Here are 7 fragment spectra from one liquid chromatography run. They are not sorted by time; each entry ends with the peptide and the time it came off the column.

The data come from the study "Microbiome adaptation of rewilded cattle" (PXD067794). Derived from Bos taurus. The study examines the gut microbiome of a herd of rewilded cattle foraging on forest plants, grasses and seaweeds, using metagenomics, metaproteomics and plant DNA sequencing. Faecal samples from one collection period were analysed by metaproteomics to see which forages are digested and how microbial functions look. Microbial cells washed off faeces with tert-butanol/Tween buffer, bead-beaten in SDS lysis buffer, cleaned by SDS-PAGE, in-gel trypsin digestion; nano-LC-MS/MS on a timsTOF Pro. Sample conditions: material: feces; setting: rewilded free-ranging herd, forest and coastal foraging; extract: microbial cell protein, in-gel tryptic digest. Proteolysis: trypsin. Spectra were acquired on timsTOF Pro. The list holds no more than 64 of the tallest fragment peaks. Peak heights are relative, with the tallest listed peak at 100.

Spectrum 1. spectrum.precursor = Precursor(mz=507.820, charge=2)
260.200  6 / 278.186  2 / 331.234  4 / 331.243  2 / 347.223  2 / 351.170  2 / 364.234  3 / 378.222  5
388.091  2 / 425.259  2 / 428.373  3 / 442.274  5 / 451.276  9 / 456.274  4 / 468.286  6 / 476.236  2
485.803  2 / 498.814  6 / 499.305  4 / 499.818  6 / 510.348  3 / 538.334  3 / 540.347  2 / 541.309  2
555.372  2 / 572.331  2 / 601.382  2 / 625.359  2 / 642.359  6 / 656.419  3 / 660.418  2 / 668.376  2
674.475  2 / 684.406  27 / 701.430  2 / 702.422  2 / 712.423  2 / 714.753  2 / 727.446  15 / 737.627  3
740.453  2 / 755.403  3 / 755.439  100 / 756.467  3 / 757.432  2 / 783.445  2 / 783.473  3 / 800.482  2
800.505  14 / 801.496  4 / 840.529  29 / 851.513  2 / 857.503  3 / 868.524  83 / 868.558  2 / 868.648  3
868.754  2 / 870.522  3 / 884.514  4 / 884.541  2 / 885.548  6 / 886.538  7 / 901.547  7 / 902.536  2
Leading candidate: LTARLEALK
Probability: 99%
Alternatives: none close
Fragment annotation:
mz,ion
260.200,y2
278.186,b5++
331.234,y3
378.222,b7++
425.259,b4-NH3
442.274,b4
451.276,y8++
498.814,p-H2O++
499.305,p-NH3++
538.334,b5-NH3
555.372,b5
684.406,b6
712.423,y6-NH3
727.446,a7
755.439,b7
783.473,y7-NH3
800.505,y7
840.529,a8
851.513,b8-NH3
868.524,b8
884.514,y8-NH3
901.547,y8
RT (min): 23.4

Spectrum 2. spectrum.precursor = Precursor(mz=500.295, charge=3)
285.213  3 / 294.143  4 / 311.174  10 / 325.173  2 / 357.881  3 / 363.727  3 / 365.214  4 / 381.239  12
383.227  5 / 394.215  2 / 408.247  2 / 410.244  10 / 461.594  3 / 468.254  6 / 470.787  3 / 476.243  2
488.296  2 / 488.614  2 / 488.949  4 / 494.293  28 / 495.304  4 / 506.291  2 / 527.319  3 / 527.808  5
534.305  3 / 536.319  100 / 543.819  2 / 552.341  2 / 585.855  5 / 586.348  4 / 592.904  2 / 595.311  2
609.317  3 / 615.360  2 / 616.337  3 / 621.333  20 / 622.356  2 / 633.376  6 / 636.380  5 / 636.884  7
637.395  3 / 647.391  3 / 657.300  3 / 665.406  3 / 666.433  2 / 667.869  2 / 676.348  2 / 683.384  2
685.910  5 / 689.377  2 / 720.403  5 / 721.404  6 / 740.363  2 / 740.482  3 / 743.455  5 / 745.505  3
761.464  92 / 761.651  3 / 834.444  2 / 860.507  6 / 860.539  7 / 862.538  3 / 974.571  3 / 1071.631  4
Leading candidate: QVTVPNVPIRFTK
Probability: 99%
Alternatives: none close
Fragment annotation:
mz,ion
311.174,b3-H2O
381.239,y6++
410.244,b4-H2O
494.293,p-H2O+++
527.319,y9-H2O++
527.808,y9-NH3++
534.305,y4-NH3
536.319,y9++
543.819,b10-H2O++
585.855,y10++
615.360,int. PIRFT
621.333,b6-H2O
636.380,y11++
636.884,y11++ 13C
647.391,y5-NH3
667.869,b12-H2O++
685.910,y12++
720.403,b7-H2O
743.455,y6-H2O
761.464,y6
860.539,y7
974.571,y8
1071.631,y9
RT (min): 47.5

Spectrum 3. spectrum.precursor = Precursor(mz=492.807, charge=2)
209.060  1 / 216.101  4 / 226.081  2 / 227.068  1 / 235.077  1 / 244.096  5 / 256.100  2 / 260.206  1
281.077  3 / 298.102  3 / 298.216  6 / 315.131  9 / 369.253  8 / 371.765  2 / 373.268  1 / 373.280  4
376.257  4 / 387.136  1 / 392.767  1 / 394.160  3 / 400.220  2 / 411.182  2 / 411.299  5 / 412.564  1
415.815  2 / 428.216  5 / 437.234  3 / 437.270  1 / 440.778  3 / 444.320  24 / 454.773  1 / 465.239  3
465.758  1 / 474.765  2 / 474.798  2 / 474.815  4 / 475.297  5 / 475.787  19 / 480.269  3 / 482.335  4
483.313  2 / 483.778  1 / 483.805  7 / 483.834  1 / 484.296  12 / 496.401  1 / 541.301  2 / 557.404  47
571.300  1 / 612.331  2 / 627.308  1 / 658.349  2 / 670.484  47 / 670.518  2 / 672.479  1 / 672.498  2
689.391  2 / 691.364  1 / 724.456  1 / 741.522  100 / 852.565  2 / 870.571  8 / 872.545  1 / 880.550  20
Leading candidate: NEALIALLK
Probability: 99%
Alternatives: none close
Fragment annotation:
mz,ion
216.101,a2
226.081,b2-H2O
227.068,b2-NH3
244.096,b2
298.102,b3-NH3
298.216,int. ALI
315.131,b3
369.253,int. ALIA
373.280,y3
400.220,a4
411.299,int. LIAL
428.216,b4
444.320,y4
483.805,p-H2O++
484.296,p-NH3++
541.301,b5
557.404,y5
612.331,b6
670.484,y6
741.522,y7
852.565,y8-H2O
870.571,y8
RT (min): 55.1

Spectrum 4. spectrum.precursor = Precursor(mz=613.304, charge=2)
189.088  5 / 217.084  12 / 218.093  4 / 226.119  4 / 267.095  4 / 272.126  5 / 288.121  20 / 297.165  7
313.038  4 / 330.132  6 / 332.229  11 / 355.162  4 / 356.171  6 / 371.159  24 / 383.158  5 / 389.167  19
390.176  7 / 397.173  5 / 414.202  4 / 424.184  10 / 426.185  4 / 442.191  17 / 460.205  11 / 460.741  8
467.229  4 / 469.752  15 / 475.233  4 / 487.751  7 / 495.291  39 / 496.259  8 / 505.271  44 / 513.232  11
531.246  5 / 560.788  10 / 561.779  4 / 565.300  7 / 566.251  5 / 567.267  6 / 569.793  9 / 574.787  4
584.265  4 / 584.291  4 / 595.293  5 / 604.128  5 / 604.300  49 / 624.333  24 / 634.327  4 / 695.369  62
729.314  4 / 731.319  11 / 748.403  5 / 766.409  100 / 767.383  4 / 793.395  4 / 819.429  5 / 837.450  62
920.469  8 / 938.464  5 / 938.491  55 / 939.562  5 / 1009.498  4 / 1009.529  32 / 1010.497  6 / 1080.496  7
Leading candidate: SEATAAAEYKGK
Probability: 99%
Alternatives: none close
Fragment annotation:
mz,ion
189.088,a2
217.084,b2
272.126,int. AAE
288.121,b3
332.229,y3
371.159,b4-H2O
389.167,b4
442.191,b5-H2O
460.205,b5
460.741,y9-H2O++
469.752,y9++
495.291,y4
496.259,y10-H2O++
505.271,y10++
513.232,b6-H2O
531.246,b6
560.788,y11-H2O++
569.793,y11++
584.265,b7-H2O
604.300,p-H2O++
624.333,y5
695.369,y6
731.319,b8
748.403,y7-H2O
766.409,y7
819.429,y8-H2O
837.450,y8
920.469,y9-H2O
938.491,y9
1009.529,y10
RT (min): 7.6

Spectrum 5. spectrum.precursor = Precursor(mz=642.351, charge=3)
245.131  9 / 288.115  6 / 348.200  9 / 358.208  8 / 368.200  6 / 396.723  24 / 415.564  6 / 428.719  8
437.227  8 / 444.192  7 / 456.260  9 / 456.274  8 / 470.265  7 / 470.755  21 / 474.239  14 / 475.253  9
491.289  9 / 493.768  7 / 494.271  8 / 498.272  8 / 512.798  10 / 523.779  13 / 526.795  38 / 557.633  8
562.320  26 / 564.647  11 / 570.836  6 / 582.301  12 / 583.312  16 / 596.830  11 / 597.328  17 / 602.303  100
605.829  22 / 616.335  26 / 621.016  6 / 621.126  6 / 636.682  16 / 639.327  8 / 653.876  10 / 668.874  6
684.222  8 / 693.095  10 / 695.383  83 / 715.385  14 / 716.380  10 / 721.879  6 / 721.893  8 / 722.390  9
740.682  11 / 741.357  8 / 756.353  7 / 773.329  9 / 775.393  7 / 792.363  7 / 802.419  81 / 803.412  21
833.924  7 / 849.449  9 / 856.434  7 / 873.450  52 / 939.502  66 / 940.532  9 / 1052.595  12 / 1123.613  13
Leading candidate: ARPQELPFLASIQNQGR
Probability: 99%
Alternatives: none close
Fragment annotation:
mz,ion
348.200,b6++
396.723,b7++
428.719,y8-NH3++
437.227,y8++
470.265,b8++
474.239,y4
493.768,y9++
494.271,y9++ 13C
526.795,b9++
562.320,b10++
582.301,b5
596.830,b11-H2O++
597.328,b11-NH3++
602.303,y5
605.829,b11++
636.682,p-NH3+++
695.383,b6
715.385,y6
802.419,y7
849.449,y15++
856.434,y8-NH3
873.450,y8
939.502,b8
1052.595,b9
1123.613,b10
RT (min): 52.4

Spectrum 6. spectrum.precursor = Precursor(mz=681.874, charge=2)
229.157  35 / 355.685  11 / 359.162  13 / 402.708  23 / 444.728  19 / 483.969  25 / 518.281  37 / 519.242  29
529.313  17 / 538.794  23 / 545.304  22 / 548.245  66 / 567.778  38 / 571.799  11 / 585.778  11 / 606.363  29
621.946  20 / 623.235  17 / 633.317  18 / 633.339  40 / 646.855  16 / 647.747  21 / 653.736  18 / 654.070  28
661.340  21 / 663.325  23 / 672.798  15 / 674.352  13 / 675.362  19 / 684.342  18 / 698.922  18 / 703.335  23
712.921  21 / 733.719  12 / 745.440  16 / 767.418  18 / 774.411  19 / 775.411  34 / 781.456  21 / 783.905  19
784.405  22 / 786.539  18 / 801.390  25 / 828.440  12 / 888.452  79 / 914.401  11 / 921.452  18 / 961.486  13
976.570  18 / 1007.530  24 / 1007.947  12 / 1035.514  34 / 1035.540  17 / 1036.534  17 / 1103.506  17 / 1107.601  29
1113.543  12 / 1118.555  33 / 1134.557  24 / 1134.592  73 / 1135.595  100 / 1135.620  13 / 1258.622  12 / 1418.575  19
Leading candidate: (pyro)-QHLEGILNFVPL
Probability: 99%
Alternatives: none close
Fragment annotation:
mz,ion
229.157,y2
444.728,b8++
548.245,b5
661.340,b6
774.411,b7
888.452,b8
1007.530,a9
1035.514,b9
1134.592,b10
1135.595,b10 13C
RT (min): 82.9

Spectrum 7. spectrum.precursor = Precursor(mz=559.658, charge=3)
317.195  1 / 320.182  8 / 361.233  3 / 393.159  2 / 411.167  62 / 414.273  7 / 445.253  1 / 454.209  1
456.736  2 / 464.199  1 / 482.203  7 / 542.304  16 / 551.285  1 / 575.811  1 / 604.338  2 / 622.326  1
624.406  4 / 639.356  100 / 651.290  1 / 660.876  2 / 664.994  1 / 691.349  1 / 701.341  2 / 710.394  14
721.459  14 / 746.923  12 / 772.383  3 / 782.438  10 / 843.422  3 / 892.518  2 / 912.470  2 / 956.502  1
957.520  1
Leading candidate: IAATLKENDPPIPVAK
Probability: 99%
Alternatives: none close
Fragment annotation:
mz,ion
361.233,y7++
414.273,y4
575.811,b11++
604.338,y11++
624.406,y6
660.876,y12++
721.459,y7
746.923,y14++
782.438,y15++
956.502,b9
RT (min): 35.6